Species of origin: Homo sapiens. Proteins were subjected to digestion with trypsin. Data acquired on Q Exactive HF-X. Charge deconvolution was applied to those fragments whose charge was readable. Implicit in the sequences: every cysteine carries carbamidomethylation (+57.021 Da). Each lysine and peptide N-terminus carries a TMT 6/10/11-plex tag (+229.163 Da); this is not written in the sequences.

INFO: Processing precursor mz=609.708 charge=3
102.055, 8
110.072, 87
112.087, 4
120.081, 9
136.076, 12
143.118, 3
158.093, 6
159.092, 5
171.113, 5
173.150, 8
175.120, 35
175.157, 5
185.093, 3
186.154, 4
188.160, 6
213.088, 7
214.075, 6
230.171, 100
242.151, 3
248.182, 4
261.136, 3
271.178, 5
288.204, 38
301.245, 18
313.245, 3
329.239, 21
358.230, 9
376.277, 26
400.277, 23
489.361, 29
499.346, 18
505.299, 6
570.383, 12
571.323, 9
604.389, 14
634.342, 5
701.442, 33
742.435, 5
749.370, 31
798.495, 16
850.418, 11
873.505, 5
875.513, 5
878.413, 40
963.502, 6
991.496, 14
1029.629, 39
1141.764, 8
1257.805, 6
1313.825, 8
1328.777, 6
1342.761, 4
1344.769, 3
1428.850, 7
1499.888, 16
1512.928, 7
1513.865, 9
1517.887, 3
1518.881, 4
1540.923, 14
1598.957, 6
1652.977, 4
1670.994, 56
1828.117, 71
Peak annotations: 175.12: y(1) +R, 288.20: y(2) +I, 571.32: y(5) +GPE, 1029.63: y(7) +TK, 1328.78: y(10) +ALD, 329.24: b(1) +V, 400.28: b(2) +A, 499.35: b(3) +V, 570.38: b(4) +A, 798.50: b(6) +LD, 1313.83: b(9) +TKG, 158.09: y(1)-NH3, 271.18: y(2)-NH3, 301.25: a(1), 242.15: int(AVA), 102.06: imm. E, 112.09: imm. R-NH3, 230.17: whole tag
Candidate peptides:
#1 VAVALDTKGPEIR, 0.99
Mods: only the fixed ones
Molecular formula: C76[13C]8H145N19[15N]2O23
Matched intensity: 37%
Backbone bonds with an ion: 9 of 12
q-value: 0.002
Neutral mass: 1826.102 Da
Specificity: one end was not made by the enzyme